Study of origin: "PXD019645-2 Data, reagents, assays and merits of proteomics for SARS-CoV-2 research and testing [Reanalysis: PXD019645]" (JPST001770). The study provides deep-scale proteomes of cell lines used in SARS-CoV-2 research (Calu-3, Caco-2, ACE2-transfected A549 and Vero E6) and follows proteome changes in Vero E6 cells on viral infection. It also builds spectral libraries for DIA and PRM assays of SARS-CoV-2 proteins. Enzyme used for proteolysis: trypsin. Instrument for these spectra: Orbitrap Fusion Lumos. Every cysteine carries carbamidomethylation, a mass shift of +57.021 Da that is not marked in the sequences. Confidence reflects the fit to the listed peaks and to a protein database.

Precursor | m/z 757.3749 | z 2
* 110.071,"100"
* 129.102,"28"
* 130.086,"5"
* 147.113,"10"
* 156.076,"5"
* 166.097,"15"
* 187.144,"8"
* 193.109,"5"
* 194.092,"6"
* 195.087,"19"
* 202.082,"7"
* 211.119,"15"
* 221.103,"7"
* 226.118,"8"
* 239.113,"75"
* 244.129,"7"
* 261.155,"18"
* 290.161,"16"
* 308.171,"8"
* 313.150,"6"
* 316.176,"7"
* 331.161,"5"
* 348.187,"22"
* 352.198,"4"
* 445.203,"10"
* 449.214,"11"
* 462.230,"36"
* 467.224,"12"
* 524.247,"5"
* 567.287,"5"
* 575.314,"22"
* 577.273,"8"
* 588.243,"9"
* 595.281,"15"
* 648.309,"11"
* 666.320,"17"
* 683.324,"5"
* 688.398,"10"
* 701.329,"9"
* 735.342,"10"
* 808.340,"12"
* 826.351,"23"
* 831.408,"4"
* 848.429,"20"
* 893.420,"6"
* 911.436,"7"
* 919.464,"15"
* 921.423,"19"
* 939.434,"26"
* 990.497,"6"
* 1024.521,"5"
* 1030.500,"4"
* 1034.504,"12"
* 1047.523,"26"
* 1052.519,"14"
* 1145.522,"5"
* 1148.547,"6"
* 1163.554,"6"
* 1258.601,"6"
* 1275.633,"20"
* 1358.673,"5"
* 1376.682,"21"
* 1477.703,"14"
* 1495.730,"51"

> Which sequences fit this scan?
#1 HTLDGAACLLNSNK (99%)

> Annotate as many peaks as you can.
y1+ at 147.11, y2+ at 261.16, y3+ at 348.19, y4+ at 462.23, y5+ at 575.31, y6+ at 688.40, y7+ at 848.43, y8+ at 919.46, y9+ at 990.50, y10+ at 1047.52, y12+ at 1275.63, y13+ at 1376.68, b2+ at 239.11, b3+ at 352.20, b4+ at 467.22, b5+ at 524.25, b6+ at 595.28, b7+ at 666.32, b8+ at 826.35, b9+ at 939.43, b10+ at 1052.52, y1-H2O+ at 129.10, y1-NH3+ at 130.09, y2-NH3+ at 244.13, y3-NH3+ at 331.16, y4-NH3+ at 445.20, y7-NH3+ at 831.41, y10-NH3+ at 1030.50, y11-NH3+ at 1145.52, y12-NH3+ at 1258.60, y13-H2O+ at 1358.67, b2-H2O+ at 221.10, b4-H2O+ at 449.21, b6-H2O+ at 577.27, b7-H2O+ at 648.31, b8-H2O+ at 808.34, b9-H2O+ at 921.42, b10-H2O+ at 1034.50, b11-H2O+ at 1148.55, a2+ at 211.12, a6+ at 567.29, a9+ at 911.44, a10+ at 1024.52, NS internal at 202.08, Imm-H at 110.07